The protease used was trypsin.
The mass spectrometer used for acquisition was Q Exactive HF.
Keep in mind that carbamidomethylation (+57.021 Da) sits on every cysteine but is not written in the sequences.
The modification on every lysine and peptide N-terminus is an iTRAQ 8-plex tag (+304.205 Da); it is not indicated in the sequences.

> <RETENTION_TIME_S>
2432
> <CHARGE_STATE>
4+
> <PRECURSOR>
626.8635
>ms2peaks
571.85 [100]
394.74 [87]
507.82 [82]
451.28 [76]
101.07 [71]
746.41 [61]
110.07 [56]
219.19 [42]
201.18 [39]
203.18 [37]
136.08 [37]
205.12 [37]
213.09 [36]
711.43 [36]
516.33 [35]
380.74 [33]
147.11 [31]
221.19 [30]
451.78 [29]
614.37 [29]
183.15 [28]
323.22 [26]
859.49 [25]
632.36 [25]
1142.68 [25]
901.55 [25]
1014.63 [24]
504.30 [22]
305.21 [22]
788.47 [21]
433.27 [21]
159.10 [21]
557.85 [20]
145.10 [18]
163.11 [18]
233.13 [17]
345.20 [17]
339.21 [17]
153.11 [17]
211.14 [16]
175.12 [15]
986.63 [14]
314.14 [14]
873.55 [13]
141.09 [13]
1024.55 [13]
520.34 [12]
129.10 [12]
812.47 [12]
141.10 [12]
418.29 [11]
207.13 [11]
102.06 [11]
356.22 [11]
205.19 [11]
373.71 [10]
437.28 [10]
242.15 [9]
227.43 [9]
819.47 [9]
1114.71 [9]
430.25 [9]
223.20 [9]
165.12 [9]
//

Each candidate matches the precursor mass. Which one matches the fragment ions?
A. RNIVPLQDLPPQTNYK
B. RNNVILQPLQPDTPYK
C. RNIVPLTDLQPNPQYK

Selected: B, RNNVILQPLQPDTPYK.

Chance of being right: 99%
Fragment annotation:
mz,ion
614.37,y2
711.43,y3
356.22,y3^2
812.47,y4
1024.55,y6
345.20,b3^2
788.47,b4
394.74,b4^2
901.55,b5
451.28,b5^2
1014.63,b6
507.82,b6^2
1142.68,b7
571.85,b7^2
873.55,a5
986.63,a6
314.14,int. PDT
101.07,imm Q
136.08,imm Y